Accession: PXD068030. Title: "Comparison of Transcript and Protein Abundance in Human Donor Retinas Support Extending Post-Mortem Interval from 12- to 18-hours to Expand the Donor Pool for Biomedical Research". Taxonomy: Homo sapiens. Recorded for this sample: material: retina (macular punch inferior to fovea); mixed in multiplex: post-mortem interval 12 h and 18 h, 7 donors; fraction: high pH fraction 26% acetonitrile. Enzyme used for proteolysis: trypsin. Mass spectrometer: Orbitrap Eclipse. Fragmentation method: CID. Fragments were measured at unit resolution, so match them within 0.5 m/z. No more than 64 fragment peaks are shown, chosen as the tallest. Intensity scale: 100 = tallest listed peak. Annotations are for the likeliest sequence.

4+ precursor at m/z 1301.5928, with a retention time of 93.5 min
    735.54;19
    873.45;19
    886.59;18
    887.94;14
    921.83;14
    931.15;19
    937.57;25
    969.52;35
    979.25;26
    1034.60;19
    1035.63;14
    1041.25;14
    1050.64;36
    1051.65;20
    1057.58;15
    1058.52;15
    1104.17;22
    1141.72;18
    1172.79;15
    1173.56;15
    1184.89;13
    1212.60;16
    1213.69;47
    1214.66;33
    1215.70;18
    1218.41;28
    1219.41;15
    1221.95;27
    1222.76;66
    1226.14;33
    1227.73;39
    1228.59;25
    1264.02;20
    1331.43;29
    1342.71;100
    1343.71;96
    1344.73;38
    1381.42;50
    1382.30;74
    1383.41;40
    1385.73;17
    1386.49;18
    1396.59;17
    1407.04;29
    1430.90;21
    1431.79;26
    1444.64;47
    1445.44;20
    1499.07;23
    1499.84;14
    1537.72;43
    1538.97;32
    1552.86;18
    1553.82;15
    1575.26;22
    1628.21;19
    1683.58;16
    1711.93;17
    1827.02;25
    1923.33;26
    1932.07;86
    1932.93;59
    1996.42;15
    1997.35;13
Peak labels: 1431.79 -> y9 | 979.25 -> y14^2 | 1104.17 -> y16^2 | 1227.73 -> y18^2 | 1381.42 -> y20^2 | 1430.90 -> y21^2 | 735.54 -> b4 | 937.57 -> b6 | 1050.64 -> b7 | 1213.69 -> b8 | 1342.71 -> b9 | 1552.86 -> b11 | 1499.07 -> b23^2 | 1051.65 -> b7+i | 1214.66 -> b8+i | 1343.71 -> b9+i | 1553.82 -> b11+i
First choice: (+304.21)-FVAISDLYEPIDDGC(+57.02)ESQVFC(+57.02)SC(+57.02)SYDATTHFETTC(+57.02)NDIK(+304.21) (0.90)
PTMs: a TMTpro tag on the N-terminus, carbamidomethylation on C15, carbamidomethylation on C21, carbamidomethylation on C23, carbamidomethylation on C35 and a TMTpro tag on K39; Molecular formula: C212[13C]14H338N50[15N]4O78S4; Protein: Rab GDP dissociation inhibitor alpha (GDI1, P31150); Protein's organism: Homo sapiens; Observed mass: 5202.342 Da; Order not fixed by the main ion series: F1-I4, S5-D6, P10-I11, D12-Q18, F20-C21, S22-C23, S24-Y25, D26-H30, F31-K39